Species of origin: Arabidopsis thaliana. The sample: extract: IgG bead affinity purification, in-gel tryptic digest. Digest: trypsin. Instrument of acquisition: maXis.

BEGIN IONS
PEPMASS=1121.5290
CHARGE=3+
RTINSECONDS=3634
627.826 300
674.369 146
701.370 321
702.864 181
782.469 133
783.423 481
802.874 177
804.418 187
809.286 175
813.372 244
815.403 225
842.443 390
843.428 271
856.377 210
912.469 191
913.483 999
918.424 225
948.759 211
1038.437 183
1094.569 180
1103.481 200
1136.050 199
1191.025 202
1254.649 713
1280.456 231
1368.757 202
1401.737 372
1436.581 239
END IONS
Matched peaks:
mz,ion
842.443,y7
913.483,y8 +A
1254.649,y11 +PLM
627.826,y11++
1401.737,y12 +F
701.370,y12++
783.423,b6
912.469,b7 +E
Possible identities:
* LLC[+57.0215]PWIENSC[+57.0215]EETLSEFPLMAPQDLVDR	low
Neutral mass: 3361.565 Da